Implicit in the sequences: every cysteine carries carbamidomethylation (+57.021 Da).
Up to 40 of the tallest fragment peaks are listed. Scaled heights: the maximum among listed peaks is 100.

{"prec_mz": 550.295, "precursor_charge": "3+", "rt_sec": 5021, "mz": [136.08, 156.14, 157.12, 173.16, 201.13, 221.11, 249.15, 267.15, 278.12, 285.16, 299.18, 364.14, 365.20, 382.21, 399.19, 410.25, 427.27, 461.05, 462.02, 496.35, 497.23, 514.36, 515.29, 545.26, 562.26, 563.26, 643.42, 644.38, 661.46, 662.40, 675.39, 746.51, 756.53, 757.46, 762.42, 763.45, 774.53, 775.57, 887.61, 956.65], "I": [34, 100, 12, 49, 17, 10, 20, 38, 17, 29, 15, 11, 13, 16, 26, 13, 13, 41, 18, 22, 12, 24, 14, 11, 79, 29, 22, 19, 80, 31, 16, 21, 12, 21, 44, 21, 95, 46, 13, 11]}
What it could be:
  KGIQSFLLSIYNEH (99%)
Elemental formula: C76H117N19O22; Monoisotopic mass: 1647.8621 Da; Residues whose order the peaks leave open: K1-I3
Peak identities: 156.14 = y1; 285.16 = y2; 399.19 = y3; 562.26 = y4; 675.39 = y5; 762.42 = y6; 299.18 = b3; 427.27 = b4; 514.36 = b5; 661.46 = b6; 774.53 = b7; 887.61 = b8; 267.15 = y2-H2O; 545.26 = y4-NH3; 410.25 = b4-NH3; 496.35 = b5-H2O; 643.42 = b6-H2O; 756.53 = b7-H2O; 757.46 = b7-NH3; 956.65 = b9-H2O; 136.08 = imm Y; 563.26 = y4 isotope; 662.40 = b6 isotope; 763.45 = y6 isotope; 775.57 = b7 isotope

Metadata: The enzyme used for digestion was trypsin. Ions fragmented via HCD. Fragment masses are of low resolution, good to about 0.5 m/z.